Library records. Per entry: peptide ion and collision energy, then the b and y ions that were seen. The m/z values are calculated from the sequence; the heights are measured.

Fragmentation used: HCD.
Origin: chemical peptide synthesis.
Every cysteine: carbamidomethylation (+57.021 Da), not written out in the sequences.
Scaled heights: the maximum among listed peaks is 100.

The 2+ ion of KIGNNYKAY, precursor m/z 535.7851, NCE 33
182.081 100 y1
242.186 19 b2
253.118 70 y2
299.208 4 b3
381.213 41 y3
413.251 7 b4
445.248 70 b8(2+)
544.277 11 y4
658.320 7 y5
690.357 78 b6
772.362 7 y6
818.452 59 b7
829.384 63 y7
889.489 11 b8
942.468 26 y8

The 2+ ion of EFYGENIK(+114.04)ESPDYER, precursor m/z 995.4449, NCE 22
175.119 11 y1
277.118 13 b2
304.162 9 y2
440.182 6 b3
467.225 18 y3
497.203 4 b4
582.252 6 y4
626.246 17 b5
679.305 66 y5
682.826 7 y10(2+)
740.289 16 b6
747.347 7 y11(2+)
766.337 91 y6
775.858 48 y12(2+)
853.373 39 b7
857.389 99 y13(2+)
895.379 76 y7
930.924 15 y14(2+)
1095.510 31 b8
1137.517 100 y8
1224.553 36 b9
1250.601 25 y9
1311.585 27 b10
1364.644 33 y10
1493.687 6 y11
1523.665 9 b12
1550.708 17 y12

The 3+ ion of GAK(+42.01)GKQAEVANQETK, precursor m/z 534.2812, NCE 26
129.066 3 b2
147.113 5 y1
242.648 2 b5(2+)
248.160 8 y2
306.677 10 b6(2+)
310.156 2 y5(2+)
342.195 18 b7(2+)
345.674 6 y6(2+)
356.193 2 b4
377.203 4 y3
395.209 10 y7(2+)
406.717 34 b8(2+)
456.251 16 b9(2+)
484.288 12 b5
491.769 4 b10(2+)
505.262 6 y4
612.346 20 b6
612.820 2 b12(2+)
619.305 39 y5
683.383 18 b7
690.342 100 y6
727.865 3 b14(2+)
736.889 6 y13(2+)
789.410 66 y7
812.426 35 b8
911.495 6 b9
918.453 29 y8
982.532 2 b10
989.490 11 y9

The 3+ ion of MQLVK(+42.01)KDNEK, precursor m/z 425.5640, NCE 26
147.113 11 y1
260.106 25 b2
276.155 3 y2
317.164 2 y5(2+)
373.190 5 b3
390.198 9 y3
402.217 25 y6(2+)
443.247 2 b7(2+)
451.751 33 y7(2+)
472.259 1 b4
505.225 15 y4
508.293 100 y8(2+)
572.322 42 y9(2+)
633.320 21 y5
803.426 27 y6
902.494 10 y7

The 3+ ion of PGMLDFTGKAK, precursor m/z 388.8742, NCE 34
147.113 100 y1
155.081 83 b2
202.137 5 y4(2+)
218.150 53 y2
252.661 6 y5(2+)
286.122 78 b3
346.245 18 y3
399.206 27 b4
403.266 78 y4
440.250 7 y8(2+)
504.314 74 y5
514.233 68 b5
651.382 14 y6
766.409 21 y7
879.493 9 y8

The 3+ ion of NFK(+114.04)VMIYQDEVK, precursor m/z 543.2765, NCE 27
147.113 12 y1
246.181 7 y2
262.119 7 b2
375.224 3 y3
391.190 17 y6(2+)
424.228 2 b6(2+)
447.732 4 y7(2+)
490.251 22 y4
504.257 10 b3
513.252 3 y8(2+)
603.325 13 b4
618.309 40 y5
683.855 21 y10(2+)
734.365 30 b5
781.373 100 y6
847.449 15 b6
894.457 38 y7
1010.513 3 b7
1025.497 15 y8
1124.566 4 y9

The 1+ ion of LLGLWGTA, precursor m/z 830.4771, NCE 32
191.103 12 y2
227.175 29 b2
248.124 3 y3
284.197 100 b3
397.281 24 b4
434.203 28 y4
547.287 2 y5
583.360 28 b5
640.382 16 b6
741.429 6 b7

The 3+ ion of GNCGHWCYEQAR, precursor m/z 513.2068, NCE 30
172.072 28 b2
175.119 25 y1
246.156 19 y2
332.102 4 b3
356.635 12 b6(2+)
374.215 73 y3
503.257 80 y4
506.719 2 y7(2+)
526.183 4 b5
575.248 39 y8(2+)
603.759 36 y9(2+)
666.321 66 y5
683.774 100 y10(2+)
826.351 39 y6
872.293 4 b7
1012.431 52 y7

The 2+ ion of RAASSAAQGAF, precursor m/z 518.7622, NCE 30
166.086 100 y1
237.123 21 y2
272.646 3 b6(2+)
294.145 6 y3
299.183 2 b3
308.164 26 b7(2+)
372.193 22 b8(2+)
386.215 2 b4
400.704 86 b9(2+)
422.203 4 y4
436.223 5 b10(2+)
473.247 4 b5
544.284 33 b6
615.321 37 b7
743.379 36 b8
800.401 41 b9
871.438 28 b10

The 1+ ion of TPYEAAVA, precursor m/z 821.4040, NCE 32
199.108 36 b2
362.171 57 b3
491.214 99 b4
562.251 78 b5
633.288 100 b6
732.356 23 b7

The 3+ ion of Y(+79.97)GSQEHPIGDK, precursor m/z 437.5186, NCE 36
147.113 27 y1
262.140 11 y2
265.153 10 y5(2+)
301.058 19 b2
319.161 59 y3
333.682 5 y6(2+)
388.090 4 b3
432.245 27 y4
505.749 5 y9(2+)
529.298 100 y5
534.259 5 y10(2+)
666.357 17 y6
795.400 15 y7